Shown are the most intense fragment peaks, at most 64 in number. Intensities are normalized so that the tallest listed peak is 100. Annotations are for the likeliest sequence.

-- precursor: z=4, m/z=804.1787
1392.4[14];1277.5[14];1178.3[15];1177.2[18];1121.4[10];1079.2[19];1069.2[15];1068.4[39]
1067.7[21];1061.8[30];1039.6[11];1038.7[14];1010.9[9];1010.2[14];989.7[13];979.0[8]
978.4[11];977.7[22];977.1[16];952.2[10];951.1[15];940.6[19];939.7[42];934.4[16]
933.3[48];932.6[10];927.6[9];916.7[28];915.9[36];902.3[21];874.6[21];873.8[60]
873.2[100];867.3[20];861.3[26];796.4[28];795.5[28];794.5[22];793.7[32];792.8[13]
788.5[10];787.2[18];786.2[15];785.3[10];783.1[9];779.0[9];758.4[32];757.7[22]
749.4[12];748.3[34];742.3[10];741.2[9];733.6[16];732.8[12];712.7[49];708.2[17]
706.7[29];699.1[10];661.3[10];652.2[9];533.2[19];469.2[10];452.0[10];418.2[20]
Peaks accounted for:
418.2  y4
469.2  b5
533.2  y5
661.3  y6
708.2  b14++
712.7  y19+++
748.3  y7
749.4  y7 13C
861.3  y8
873.2  y24+++
915.9  y25+++ or b18-H2O++
939.7  y26+++
951.1  y17++
989.7  b19++
1068.4  y19++
1177.2  b22++
1277.5  b24++
Peptide: GQVLAKPGSIKPHTEFTGEVYILSKDEGGR (prob. 99%)
Elemental formula: C143H229N39O45; Error: +0.8 ppm; Backbone bonds with an ion: 12 of 29; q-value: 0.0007; Observed mass: 3212.686 Da; Residues the ladder does not order: G1-L4, P7-K11, P12-H13, E15-E19, V20-I22, E27-R30

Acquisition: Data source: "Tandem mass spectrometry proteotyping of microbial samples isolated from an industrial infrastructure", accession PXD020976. The proteins underwent trypsin digestion. Data were collected on LTQ Orbitrap. Low-resolution MS/MS; allow 0.5 m/z on fragment masses.